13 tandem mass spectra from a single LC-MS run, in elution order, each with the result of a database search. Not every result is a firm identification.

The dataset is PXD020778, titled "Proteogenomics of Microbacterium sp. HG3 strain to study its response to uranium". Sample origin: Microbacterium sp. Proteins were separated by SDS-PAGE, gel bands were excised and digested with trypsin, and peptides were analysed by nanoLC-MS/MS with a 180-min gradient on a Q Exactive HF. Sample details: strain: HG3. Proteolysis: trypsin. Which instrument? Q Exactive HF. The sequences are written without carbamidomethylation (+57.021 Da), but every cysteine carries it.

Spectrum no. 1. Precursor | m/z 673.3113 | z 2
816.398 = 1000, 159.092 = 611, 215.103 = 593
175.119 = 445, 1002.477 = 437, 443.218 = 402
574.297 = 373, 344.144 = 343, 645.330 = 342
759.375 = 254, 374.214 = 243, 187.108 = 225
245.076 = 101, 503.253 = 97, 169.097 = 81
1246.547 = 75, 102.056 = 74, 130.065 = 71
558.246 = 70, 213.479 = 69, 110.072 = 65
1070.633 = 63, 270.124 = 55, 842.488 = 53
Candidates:
1. VDEWGNAAEAQR (near certain, 99%)
Chemical formula: C56H84N18O21
Theoretical neutral mass: 1344.6058 Da
Residues the ladder does not order: A10-Q11
Explained peaks: 816.398 is y8, 159.092 is imm W, 215.103 is b2, 175.119 is y1, 1002.477 is y9, 574.297 is y5, 344.144 is b3, 645.330 is y6, 759.375 is y7, 374.214 is y3, 187.108 is a2, 245.076 is int(DE), 503.253 is y4, 1246.547 is y11, 102.056 is imm E

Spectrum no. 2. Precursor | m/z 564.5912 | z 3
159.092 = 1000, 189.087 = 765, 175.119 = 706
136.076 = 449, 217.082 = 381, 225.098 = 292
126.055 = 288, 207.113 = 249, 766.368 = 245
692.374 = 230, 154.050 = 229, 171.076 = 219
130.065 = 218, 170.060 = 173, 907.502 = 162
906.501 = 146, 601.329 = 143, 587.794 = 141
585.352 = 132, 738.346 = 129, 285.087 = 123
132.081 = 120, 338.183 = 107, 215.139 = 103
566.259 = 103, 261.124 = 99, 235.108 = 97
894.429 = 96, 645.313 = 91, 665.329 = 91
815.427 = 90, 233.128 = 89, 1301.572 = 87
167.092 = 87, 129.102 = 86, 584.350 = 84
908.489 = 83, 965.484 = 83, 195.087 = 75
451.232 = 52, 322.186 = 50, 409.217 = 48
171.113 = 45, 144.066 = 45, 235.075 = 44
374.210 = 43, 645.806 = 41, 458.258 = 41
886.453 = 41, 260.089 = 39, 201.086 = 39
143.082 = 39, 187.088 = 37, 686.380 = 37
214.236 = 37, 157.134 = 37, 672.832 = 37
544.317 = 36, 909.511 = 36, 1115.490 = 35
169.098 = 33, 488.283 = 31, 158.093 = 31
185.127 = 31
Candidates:
1. SEWDGSDASRPLTDR (near certain, 99%)
Chemical formula: C69H106N22O28
Theoretical neutral mass: 1690.7547 Da
Residues the ladder does not order: S1-E2, G5-D7, A8-R10, P11-L12, T13-D14
Explained peaks: 159.092 is imm W, 189.087 is a2, 175.119 is y1, 217.082 is b2, 601.329 is y5, 587.794 is y11 2+, 738.346 is y13 2+, 645.313 is y12 2+, 1301.572 is b12, 458.258 is y8 2+, 260.089 is int(DGS), 158.093 is y1-NH3
Probable second peptide in the scan: YAQTVDEFR (2+), giving 235.108 is b2, 322.186 is y2, 451.232 is y3, 566.259 is y4, 665.329 is y5, 766.368 is y6, 894.429 is y7

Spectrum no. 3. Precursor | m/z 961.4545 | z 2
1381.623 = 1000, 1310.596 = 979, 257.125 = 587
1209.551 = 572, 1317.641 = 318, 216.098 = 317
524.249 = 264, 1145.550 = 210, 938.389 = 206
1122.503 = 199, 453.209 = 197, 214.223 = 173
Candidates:
1. AANAGGVATSALEM[Oxidation]SQNASR (very likely, 90%)
Chemical formula: C75H128N26O31S
Theoretical neutral mass: 1920.8960 Da
Residues the ladder does not order: A1-N3, A4-V7, A11-L12, E13-R20
Explained peaks: 1381.623 is y13, 1310.596 is y12, 257.125 is b3, 1209.551 is y11, 216.098 is int(SQ), 524.249 is b7-NH3, 1145.550 is y11-CH4SO, 938.389 is y8, 1122.503 is y10

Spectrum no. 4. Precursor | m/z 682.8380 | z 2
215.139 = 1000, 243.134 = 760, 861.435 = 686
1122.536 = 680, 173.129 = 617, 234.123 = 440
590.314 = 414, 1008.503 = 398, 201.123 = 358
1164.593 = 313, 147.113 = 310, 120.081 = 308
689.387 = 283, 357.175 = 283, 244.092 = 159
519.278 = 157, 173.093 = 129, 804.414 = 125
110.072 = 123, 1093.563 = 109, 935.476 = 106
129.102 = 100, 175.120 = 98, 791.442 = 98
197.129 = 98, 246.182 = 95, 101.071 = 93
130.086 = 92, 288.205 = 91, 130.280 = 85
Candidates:
1. IENFGDVAGSEVK (near certain, 99%)
Chemical formula: C59H93N15O22
Theoretical neutral mass: 1363.6620 Da
Residues the ladder does not order: I1-E2, G9-E11
Explained peaks: 215.139 is a2, 243.134 is b2, 861.435 is y9, 1122.536 is y11, 590.314 is y6, 1008.503 is y10, 147.113 is y1, 120.081 is imm F, 689.387 is y7, 357.175 is b3, 244.092 is int(EN), 519.278 is y5, 804.414 is y8, 129.102 is y1-H2O, 246.182 is y2, 130.086 is y1-NH3

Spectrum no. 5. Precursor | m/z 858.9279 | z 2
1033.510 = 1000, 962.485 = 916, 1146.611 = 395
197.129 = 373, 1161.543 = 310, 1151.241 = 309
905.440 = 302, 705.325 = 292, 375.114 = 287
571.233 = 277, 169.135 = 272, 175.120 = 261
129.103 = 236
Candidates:
1. SDGDPVIAGTVATDSGVR (very likely, 90%)
Chemical formula: C70H117N21O29
Theoretical neutral mass: 1715.8326 Da
Residues the ladder does not order: S1-D4, P5-V6, G9-V17
Explained peaks: 1033.510 is y11, 962.485 is y10, 1146.611 is y12, 197.129 is int(PV), 375.114 is b4, 571.233 is b6, 169.135 is int(PV-CO), 175.120 is y1

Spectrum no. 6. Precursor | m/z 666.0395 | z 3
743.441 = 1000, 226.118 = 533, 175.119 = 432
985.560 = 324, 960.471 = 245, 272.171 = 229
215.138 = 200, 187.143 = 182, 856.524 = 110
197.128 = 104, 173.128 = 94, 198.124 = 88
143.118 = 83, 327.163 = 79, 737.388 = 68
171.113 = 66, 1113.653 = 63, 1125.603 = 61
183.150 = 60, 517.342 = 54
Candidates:
1. GAPQTVDTLKEIPETLKR (very likely, 90%)
Chemical formula: C87H150N24O29
Theoretical neutral mass: 1995.1001 Da
Residues the ladder does not order: G1-P3, Q4-L9, P13-E14, T15-K17
Explained peaks: 743.441 is y6, 226.118 is b3, 175.119 is y1, 985.560 is y8, 215.138 is int(TL), 187.143 is int(TL-CO), 856.524 is y7, 197.128 is int(TL-H2O), 198.124 is a3, 327.163 is int(PQT), 1113.653 is y9, 517.342 is y4

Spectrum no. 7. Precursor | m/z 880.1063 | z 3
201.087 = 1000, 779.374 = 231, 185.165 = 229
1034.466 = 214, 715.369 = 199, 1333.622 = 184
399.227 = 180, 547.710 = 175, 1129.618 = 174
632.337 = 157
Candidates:
1. AEATDGDKFVALDLAVDKM[Oxidation]SEQLR (toss-up, 60%)
Explained peaks: 201.087 is b2, 779.374 is y6, 1034.466 is b10, 715.369 is y6-CH4SO, 1333.622 is b13, 632.337 is y5

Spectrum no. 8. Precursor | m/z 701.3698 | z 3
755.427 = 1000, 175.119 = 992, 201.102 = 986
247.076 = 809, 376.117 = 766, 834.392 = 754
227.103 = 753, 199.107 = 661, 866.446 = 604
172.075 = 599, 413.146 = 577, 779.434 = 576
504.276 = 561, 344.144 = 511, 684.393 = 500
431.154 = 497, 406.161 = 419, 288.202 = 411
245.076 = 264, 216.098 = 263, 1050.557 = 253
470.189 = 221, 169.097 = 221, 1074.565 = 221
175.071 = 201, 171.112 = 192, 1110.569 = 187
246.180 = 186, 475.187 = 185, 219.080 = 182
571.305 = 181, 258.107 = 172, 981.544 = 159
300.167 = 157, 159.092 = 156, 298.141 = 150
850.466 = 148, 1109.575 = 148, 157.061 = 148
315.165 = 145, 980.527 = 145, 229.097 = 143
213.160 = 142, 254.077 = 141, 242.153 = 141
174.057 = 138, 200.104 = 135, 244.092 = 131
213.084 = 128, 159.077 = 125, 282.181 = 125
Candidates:
1. KDIDVLAPEAGDVSEFAVVK (very likely, 90%)
Chemical formula: C94H152N22O32
Theoretical neutral mass: 2101.0943 Da
Residues the ladder does not order: K1-V5, P8-E9, D12-V13, S14-E15, F16-V18, V19-K20
Explained peaks: 755.427 is b7, 227.103 is b2-NH3, 779.434 is y7, 344.144 is int(DID), 684.393 is b6, 1050.557 is y10, 470.189 is int(PEAGD), 1110.569 is b11 M+1, 246.180 is y2, 571.305 is b5, 258.107 is int(EAG), 981.544 is b9, 298.141 is int(APE), 1109.575 is b11, 244.092 is int(AGD), 282.181 is y5 2+

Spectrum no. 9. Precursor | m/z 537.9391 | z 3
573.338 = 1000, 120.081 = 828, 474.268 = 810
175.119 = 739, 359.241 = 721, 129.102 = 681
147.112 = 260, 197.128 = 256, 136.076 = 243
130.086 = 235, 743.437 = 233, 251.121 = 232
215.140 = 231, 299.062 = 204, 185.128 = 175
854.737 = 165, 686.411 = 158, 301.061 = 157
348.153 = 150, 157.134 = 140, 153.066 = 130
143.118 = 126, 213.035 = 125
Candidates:
1. MFEATTTSGLVDALR (likely, 75%)
2. M[Oxidation]FEATTTAGLVDALR (long shot, 10%)
The evidence is split between these peptides.
Explained peaks for the first candidate: 573.338 is y5, 120.081 is imm F, 474.268 is y4, 175.119 is y1, 359.241 is y3, 743.437 is y7, 251.121 is a2, 185.128 is int(AL), 686.411 is y6, 348.153 is int(FEA), 157.134 is int(AL-CO)

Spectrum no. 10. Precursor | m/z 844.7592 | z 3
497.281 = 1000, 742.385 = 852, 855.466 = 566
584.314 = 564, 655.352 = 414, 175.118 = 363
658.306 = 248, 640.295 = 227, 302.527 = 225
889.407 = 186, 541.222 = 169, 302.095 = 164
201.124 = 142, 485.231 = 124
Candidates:
1. ADDLSGVPSSAAAYSATLLSASPPGAR (very likely, 90%)
Chemical formula: C108H174N30O40
Theoretical neutral mass: 2531.2504 Da
Residues the ladder does not order: A1-D3, L4-V7, P8-L18, P23-A26
Explained peaks: 497.281 is y5, 742.385 is y8, 855.466 is y9, 584.314 is y6, 655.352 is y7, 175.118 is y1, 658.306 is b7, 640.295 is b7-H2O, 541.222 is b6-H2O, 302.095 is b3, 201.124 is int(LS), 485.231 is int(PSSAAA)

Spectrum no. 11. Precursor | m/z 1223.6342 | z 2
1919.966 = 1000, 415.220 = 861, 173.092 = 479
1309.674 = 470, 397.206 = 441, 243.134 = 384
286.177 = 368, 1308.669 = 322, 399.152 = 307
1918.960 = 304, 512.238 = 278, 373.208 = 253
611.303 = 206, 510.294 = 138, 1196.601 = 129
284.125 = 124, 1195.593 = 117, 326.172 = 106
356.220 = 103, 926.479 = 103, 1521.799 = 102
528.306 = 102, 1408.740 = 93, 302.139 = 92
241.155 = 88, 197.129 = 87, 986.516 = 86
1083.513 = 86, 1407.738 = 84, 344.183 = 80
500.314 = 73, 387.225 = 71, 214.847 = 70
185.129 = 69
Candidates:
1. TAIELPDADLVLLNDDDLTYVK (very likely, 90%)
Chemical formula: C109H176N24O39
Theoretical neutral mass: 2445.2527 Da
Residues the ladder does not order: T1-A2, P6-L10, L13-L18, T19-K22
Explained peaks: 1919.966 is b18-NH3, 415.220 is b4, 173.092 is b2, 1309.674 is y11 M+1, 397.206 is b4-H2O, 243.134 is int(IE), 286.177 is b3, 1308.669 is y11, 399.152 is int(PDAD), 1918.960 is y17, 512.238 is int(PDADL), 611.303 is int(PDADLV), 510.294 is y4, 1196.601 is y10 M+1, 284.125 is int(PDA), 1195.593 is y10, 326.172 is int(LPD), 356.220 is int(IEL), 528.306 is b5, 1408.740 is y12 M+1, 1407.738 is y12, 387.225 is a4, 185.129 is int(AI)

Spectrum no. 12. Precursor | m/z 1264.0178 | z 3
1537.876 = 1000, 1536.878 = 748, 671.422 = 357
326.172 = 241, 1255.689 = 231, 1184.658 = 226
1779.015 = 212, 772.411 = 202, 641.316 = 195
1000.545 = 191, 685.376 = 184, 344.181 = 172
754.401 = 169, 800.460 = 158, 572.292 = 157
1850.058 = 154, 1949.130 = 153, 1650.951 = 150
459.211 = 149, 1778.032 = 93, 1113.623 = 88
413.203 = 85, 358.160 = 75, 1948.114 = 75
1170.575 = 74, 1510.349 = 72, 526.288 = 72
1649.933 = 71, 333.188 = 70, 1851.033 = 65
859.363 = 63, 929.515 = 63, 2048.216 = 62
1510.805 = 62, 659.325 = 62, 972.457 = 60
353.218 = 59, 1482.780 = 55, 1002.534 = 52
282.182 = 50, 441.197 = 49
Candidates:
1. LTELDLSPANYNGGGQIVVAGALPALAALAEEPLKGTR (very likely, 90%)
Chemical formula: C168H277N45O54
Theoretical neutral mass: 3789.0313 Da
Residues the ladder does not order: L1-E3, L4-D5, P8-V18, V19-A20, G21-A22, P24-L26, P33-K35, G36-R38
Explained peaks: 1537.876 is y15 M+1, 1536.878 is y15, 671.422 is y6, 326.172 is b3-H2O, 1255.689 is y12, 1184.658 is y11, 772.411 is b7, 1000.545 is y9, 685.376 is b6, 344.181 is b3, 754.401 is b7-H2O, 800.460 is y7, 572.292 is b5, 1949.130 is y20 M+1, 459.211 is int(TELD), 1778.032 is y18, 1113.623 is y10, 413.203 is int(DLSP), 358.160 is int(ELD), 1948.114 is y20, 1649.933 is y16, 333.188 is y3, 929.515 is y8, 353.218 is int(ALPA), 282.182 is int(ALP)

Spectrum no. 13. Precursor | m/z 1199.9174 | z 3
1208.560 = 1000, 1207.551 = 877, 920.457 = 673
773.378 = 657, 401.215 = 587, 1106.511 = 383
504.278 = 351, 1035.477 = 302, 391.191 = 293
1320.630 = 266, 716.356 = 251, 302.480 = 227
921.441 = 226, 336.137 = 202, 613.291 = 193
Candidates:
1. GMFVKPTIDETTWEDLETALITADFGPDISER (very likely, 90%)
Chemical formula: C160H245N37O55S
Theoretical neutral mass: 3596.7232 Da
Residues the ladder does not order: G1-F3, V4-T12, W13-I21, P27-D28, S30-R32
Explained peaks: 1208.560 is y11 M+1, 1207.551 is y11, 920.457 is y8, 773.378 is y7, 1106.511 is y10, 504.278 is y4, 1035.477 is y9, 391.191 is y3, 1320.630 is b12, 716.356 is y6, 336.137 is b3